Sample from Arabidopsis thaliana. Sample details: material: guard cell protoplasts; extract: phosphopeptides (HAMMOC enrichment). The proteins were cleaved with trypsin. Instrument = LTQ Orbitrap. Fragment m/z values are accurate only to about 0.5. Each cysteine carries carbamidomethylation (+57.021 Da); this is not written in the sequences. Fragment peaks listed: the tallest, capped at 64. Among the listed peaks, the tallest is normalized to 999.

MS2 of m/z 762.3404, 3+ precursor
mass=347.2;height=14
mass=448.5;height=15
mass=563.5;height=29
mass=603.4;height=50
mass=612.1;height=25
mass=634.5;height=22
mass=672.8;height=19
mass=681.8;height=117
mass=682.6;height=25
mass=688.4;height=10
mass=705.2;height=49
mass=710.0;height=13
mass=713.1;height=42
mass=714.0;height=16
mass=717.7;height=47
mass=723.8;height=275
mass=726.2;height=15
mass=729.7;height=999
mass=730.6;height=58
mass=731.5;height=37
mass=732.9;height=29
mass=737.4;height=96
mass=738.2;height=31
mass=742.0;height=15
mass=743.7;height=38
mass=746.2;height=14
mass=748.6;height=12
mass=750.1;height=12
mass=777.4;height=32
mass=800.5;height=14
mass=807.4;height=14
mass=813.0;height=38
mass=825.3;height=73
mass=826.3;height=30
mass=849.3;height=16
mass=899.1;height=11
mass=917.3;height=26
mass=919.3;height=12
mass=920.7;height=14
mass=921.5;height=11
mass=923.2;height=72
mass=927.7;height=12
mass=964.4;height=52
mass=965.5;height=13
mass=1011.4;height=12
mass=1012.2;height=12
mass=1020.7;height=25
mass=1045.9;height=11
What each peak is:
- precursor-H3PO4^3, 729.7
- y14^2, 681.8
- b7-H3PO4, 825.3
- b7, 923.2
- y10, 964.4
- b16-H3PO4^2, 813.0
- b15-H3PO4^2, 777.4
- b7-H3PO4 13C, 826.3
- y6, 634.5
- y10 13C, 965.5
Putative IDs: {"[Acetyl]-S[Phospho]IEEENVPTTVDSGAADTTVK": "confident, 99%"}
Share of listed intensity explained: 55%; Bond coverage: 3 of 20; Order taken from the database: S1-V7, P8-V11, D12-A15, A16-K21